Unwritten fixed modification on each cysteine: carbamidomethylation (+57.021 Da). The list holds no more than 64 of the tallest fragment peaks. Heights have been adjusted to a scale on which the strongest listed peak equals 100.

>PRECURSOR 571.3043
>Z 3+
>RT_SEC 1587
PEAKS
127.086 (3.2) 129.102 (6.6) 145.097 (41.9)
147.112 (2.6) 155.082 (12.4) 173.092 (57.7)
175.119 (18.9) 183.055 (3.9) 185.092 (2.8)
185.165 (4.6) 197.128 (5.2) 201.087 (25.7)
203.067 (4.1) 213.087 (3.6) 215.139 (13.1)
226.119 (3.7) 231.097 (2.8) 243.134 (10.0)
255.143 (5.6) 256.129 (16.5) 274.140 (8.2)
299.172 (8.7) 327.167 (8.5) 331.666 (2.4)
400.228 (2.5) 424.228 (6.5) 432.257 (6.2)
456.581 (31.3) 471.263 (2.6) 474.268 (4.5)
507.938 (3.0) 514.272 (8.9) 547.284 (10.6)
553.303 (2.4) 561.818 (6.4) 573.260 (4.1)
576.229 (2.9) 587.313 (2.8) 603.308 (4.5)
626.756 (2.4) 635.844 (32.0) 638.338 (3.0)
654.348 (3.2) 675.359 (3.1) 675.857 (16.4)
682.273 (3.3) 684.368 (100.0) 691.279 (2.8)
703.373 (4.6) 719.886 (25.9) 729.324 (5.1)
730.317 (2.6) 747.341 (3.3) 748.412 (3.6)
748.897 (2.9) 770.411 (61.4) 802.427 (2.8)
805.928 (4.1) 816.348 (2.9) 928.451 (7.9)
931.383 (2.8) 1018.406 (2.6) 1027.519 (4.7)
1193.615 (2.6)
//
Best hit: TATAPPVVTRDEVAER (firm)
Mods: none | Theoretical neutral mass: 1710.8901 Da | Error: +0.6 ppm | Intensity explained: 66% | Species: Frankia alni
Assigned peaks: 175.119: y1+, 474.268: y4+, 603.308: y5+, 587.313: y10++, 635.844: y11++, 684.368: y12++, 719.886: y13++, 770.411: y14++, 805.928: y15++, 173.092: b2+, 274.140: b3+, 675.359: y12-H2O++, 675.857: y12-NH3++, 155.082: b2-H2O+, 256.129: b3-H2O+, 327.167: b4-H2O+, 145.097: a2+, 197.128: PV internal, 201.087: AE internal

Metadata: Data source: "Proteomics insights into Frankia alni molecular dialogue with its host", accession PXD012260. Origin (species): Frankia alni ACN14a. Recorded for this sample: strain: ACN14a. Cleavage enzyme: trypsin. Run on Q Exactive.